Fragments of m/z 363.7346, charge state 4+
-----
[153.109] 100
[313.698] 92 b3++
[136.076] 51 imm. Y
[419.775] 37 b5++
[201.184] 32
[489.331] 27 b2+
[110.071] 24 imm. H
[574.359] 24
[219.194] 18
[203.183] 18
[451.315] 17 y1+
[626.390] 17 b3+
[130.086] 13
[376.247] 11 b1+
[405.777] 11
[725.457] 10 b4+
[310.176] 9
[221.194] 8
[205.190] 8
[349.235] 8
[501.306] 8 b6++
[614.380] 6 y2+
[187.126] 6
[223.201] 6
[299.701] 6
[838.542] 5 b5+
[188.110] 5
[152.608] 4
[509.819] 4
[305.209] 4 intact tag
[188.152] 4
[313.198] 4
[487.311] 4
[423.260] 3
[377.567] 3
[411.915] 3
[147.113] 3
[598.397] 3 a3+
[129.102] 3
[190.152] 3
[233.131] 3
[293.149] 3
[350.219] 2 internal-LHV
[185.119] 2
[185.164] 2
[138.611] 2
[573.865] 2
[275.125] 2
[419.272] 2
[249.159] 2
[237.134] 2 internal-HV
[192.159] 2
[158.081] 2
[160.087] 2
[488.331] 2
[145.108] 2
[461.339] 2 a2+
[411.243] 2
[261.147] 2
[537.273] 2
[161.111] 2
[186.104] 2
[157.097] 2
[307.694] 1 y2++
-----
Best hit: (+304.21)-ALHVIYK(+304.21) (99%)
Calculated mass: 1450.9121 Da | Neutral mass: 1450.909 Da | Residues whose order the peaks leave open: none

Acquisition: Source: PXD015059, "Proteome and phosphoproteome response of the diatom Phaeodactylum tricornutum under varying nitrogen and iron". The specimen is from Phaeodactylum tricornutum. The sample: material: cells. Proteins were proteolysed with trypsin. For these measurements the instrument was LTQ Orbitrap Velos.